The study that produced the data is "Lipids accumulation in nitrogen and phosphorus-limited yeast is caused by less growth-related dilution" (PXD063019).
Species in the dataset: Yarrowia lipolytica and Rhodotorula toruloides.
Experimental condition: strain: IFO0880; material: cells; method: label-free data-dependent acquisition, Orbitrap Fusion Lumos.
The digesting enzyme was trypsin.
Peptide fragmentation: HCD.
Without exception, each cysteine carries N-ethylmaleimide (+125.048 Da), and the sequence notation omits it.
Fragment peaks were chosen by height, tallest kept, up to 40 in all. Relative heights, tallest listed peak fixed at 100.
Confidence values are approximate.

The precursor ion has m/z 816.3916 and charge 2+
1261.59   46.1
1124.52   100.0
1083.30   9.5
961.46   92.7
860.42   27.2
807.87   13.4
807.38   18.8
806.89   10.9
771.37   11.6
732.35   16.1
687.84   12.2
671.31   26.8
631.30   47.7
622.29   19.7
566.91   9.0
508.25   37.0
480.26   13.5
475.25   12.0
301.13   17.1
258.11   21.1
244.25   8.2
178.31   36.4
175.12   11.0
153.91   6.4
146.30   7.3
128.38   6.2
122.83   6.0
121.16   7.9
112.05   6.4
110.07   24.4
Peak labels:
110.07,immonium H
175.12,y1
258.11,b3
301.13,internal HY
475.25,y5
480.26,a5
508.25,b5
622.29,y11-H2O(2+)
631.30,y11(2+)
671.31,b6
687.84,y12(2+)
732.35,y7
807.38,precursor-H2O(2+)
807.87,precursor-NH3(2+)
860.42,y8
961.46,y9
1124.52,y10
1261.59,y11
Call: ADALHYTQQESAAAR, probability 0.99
Molecular formula: C68H106N22O25
Calculated mass: 1630.7699 Da
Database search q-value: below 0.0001
Observed mass: 1630.769 Da
Termini: one end was not made by the enzyme
Order taken from the database: A1-A3, Q9-E10, S11-A14